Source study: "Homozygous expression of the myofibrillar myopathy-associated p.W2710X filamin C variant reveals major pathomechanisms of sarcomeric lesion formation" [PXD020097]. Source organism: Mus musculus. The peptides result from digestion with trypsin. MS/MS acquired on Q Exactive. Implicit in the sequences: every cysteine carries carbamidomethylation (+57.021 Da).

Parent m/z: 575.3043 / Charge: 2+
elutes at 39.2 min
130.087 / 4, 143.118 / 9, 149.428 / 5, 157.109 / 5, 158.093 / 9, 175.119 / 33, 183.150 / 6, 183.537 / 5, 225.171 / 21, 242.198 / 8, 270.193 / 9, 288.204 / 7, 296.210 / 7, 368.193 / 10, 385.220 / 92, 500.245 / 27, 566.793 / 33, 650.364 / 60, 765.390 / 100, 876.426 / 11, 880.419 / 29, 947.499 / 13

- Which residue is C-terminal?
  Arginine [R].

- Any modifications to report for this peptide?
  Yes. What should be reported: deamidation on N3.

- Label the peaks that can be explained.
  765.390 is y7 | 385.220 is b3 | 650.364 is y6 | 566.793 is precursor-NH3²⁺ | 175.119 is y1 | 880.419 is y8 | 500.245 is b4 | 876.426 is b8 | 368.193 is b3-NH3 | 158.093 is y1-NH3 | 270.193 is b2 | 242.198 is a2 | 157.109 is y1-H2O

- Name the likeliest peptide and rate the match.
  RLN(deam)DFASAVR, 99%